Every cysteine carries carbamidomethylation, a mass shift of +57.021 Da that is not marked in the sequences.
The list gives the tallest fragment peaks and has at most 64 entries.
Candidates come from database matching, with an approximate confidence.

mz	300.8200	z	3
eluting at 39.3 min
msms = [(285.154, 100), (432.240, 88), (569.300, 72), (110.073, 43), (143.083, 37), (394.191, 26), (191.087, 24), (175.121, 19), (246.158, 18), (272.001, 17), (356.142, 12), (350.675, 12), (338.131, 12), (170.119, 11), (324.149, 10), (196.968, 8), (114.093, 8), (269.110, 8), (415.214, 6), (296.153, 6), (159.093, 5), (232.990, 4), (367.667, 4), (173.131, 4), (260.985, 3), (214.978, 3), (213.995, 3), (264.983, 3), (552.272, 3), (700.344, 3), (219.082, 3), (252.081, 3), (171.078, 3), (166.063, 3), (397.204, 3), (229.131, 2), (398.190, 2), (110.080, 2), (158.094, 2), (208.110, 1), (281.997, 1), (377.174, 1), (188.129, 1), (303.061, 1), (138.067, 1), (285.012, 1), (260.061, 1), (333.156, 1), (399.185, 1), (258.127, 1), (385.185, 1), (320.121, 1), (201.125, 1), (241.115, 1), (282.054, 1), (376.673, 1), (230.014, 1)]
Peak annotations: 175.12: y1 +R, 246.16: y2 +A, 432.24: y3 +W, 569.30: y4 +H, 285.15: y4++, 700.34: y5 +M, 350.68: y5++, 394.19: y6++ +S, 201.13: b2 +LS, 158.09: y1-NH3, 229.13: y2-NH3, 415.21: y3-NH3, 208.11: y3-NH3++, 552.27: y4-NH3, 385.19: y6-H2O++, 173.13: a2, 191.09: internal SM-CO, 219.08: internal SM, 241.12: internal MH-CO, 258.13: internal WA, 269.11: internal MH, 296.15: internal HW-CO, 324.15: internal HW, 338.13: internal SMH-H2O, 356.14: internal SMH, 110.07: H immonium, 159.09: W immonium
Shortlist: {"LSMHWAR": "90%"}
PTMs: none
Calculated monoisotopic mass: 899.4436 Da
Mass error: -6.0 ppm
From protein: Nuclear receptor subfamily 2 group C member 2 (NR2C2, P49116)
Position in protein: 396-402
Organism: Homo sapiens
Order not shown by the fragments: none

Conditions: organism=Homo sapiens. Fragmentation | HCD.